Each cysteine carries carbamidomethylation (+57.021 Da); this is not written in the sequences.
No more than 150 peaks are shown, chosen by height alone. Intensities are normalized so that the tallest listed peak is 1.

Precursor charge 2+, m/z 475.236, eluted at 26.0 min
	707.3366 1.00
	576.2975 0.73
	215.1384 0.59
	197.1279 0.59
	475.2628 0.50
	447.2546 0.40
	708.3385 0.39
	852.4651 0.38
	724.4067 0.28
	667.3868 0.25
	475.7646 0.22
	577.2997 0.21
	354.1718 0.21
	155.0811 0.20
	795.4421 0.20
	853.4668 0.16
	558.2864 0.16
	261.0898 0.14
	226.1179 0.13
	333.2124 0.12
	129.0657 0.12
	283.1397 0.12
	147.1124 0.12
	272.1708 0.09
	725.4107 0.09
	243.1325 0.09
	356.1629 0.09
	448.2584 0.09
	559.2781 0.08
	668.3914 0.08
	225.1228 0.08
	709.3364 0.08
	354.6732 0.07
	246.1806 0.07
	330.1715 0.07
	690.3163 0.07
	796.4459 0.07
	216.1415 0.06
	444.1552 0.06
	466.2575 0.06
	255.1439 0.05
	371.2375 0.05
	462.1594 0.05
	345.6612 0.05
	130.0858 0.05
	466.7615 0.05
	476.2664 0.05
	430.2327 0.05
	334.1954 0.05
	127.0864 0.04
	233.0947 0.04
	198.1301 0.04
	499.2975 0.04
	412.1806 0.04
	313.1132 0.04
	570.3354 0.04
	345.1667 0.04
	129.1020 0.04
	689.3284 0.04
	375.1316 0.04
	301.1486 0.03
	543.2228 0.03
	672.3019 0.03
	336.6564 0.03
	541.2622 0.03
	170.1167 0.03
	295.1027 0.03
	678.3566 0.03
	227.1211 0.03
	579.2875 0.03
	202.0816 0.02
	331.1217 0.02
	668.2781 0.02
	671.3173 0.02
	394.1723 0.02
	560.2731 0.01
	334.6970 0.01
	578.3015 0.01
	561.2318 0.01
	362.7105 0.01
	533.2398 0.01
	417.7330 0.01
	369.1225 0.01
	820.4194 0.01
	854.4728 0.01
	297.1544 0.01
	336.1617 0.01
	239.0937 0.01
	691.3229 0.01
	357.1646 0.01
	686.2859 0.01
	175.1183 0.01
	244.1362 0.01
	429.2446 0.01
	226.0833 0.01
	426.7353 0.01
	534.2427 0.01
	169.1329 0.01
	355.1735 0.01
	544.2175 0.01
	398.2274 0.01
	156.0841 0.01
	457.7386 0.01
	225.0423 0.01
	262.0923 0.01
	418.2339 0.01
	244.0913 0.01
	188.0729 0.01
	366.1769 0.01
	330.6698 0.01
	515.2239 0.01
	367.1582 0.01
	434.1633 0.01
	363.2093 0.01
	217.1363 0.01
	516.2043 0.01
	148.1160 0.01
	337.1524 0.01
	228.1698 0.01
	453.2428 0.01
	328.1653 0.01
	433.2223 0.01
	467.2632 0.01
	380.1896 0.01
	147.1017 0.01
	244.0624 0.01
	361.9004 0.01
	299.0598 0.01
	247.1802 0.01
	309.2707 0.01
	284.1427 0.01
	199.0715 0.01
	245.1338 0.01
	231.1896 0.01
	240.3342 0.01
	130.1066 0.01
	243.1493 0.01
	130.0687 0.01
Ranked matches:
  EIMENSVK - 0.99
Modifications: none; Calculated monoisotopic mass: 948.4586 Da; Cleavages seen: 7 of 7; From protein: Zinc finger protein 462 (ZNF462, Q96JM2); Order not shown by the fragments: none
Matched peaks: 129.1020 y1-H2O+, 130.0858 y1-NH3+, 130.1066 y1-H2O+ iso1, 147.1124 y1+, 148.1160 y1+ iso1, 202.0816 int. NS, 215.1384 a2+, 216.1415 a2+ iso1, 225.1228 b2-H2O+, 226.0833 int. EN-H2O, 228.1698 y2-H2O+, 233.0947 int. ME-CO, 243.1325 b2+, 244.0913 int. EN, 246.1806 y2+, 261.0898 int. ME, 262.0923 int. ME iso1, 301.1486 int. NSV, 313.1132 int. ENS-H2O, 331.1217 int. ENS, 333.2124 y3+, 345.1667 y6-H2O++, 345.6612 y6-NH3++, 354.1718 y6++, 354.6732 y6++ iso1, 355.1735 y6++ iso2, 356.1629 b3-H2O+, 357.1646 b3-H2O+ iso1, 375.1316 int. MEN, 429.2446 y4-H2O+, 430.2327 y4-NH3+, 447.2546 y4+, 448.2584 y4+ iso1, 558.2864 y5-H2O+, 576.2975 y5+, 577.2997 y5+ iso1, 578.3015 y5+ iso2, 686.2859 b6-H2O+, 689.3284 y6-H2O+, 690.3163 y6-NH3+, 691.3229 y6-NH3+ iso1, 707.3366 y6+, 708.3385 y6+ iso1, 709.3364 y6+ iso2, 820.4194 y7+
Apparently also in the isolation window: PGAGPAQVPR/2 at m/z 475.26, with 155.0811 b2+, 175.1183 y1+, 226.1179 b3+, 272.1708 y2+, 283.1397 b4+, 371.2375 y3+, 380.1896 b5+, 499.2975 y4+, 570.3354 y5+, 579.2875 b7+, 667.3868 y6+, 678.3566 b8+, 724.4067 y7+, 795.4421 y8+, 852.4651 y9+

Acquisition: Species sampled: Homo sapiens. Peptides were generated by digestion with trypsin. The peptide ions were fragmented by HCD.